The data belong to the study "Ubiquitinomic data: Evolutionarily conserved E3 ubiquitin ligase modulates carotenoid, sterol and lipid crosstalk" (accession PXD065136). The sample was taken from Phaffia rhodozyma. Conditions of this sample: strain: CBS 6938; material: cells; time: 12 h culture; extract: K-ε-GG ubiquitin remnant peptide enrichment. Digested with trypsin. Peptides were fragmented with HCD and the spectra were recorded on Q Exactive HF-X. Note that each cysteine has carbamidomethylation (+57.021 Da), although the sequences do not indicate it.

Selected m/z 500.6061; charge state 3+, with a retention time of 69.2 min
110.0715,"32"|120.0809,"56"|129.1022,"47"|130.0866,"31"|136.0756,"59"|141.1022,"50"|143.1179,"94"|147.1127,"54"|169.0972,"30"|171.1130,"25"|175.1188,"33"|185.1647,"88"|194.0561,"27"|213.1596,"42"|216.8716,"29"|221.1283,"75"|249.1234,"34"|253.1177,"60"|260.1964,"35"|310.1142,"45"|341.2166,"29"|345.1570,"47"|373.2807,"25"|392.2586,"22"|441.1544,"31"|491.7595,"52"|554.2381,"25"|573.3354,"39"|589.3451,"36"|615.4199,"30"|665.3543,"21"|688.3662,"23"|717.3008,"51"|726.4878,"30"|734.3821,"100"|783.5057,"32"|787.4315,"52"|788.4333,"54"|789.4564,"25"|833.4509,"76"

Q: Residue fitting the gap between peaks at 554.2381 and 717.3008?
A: The match is tyrosine (Y): gap 163.0627, residue mass 163.0633.

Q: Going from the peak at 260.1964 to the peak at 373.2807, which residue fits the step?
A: Gap 113.0843: leucine or isoleucine (L/I), residue mass 113.0841.

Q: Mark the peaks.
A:
y1 +K 147.11
y2 +L 260.20
y3 +I 373.28
y4 +K[GG] 615.42
y6 +PA 783.51
y6²⁺ 392.26
y10²⁺ 665.35
b2 +LG 171.11
b5 +DHM 554.24
b6 +Y 717.30
y1-H2O 129.10
y1-NH3 130.09
a2 143.12
int. GDH 310.11
int. GDHM 441.15
Imm-H 110.07
Imm-Y 136.08

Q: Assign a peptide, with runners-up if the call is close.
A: LGDHMYPAK[GG]ILK (very strong)

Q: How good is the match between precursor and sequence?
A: The calculated value is m/z 500.6061, and the resulting error is -0.1 ppm.

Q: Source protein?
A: Plasma membrane ATPase (A0A0F7SPR8), residues 578 to 589 (other genes whose proteins hold it: 1).

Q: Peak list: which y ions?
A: y1, y2, y3, y4, y6 and y10.

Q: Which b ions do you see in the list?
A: b2, b5 and b6.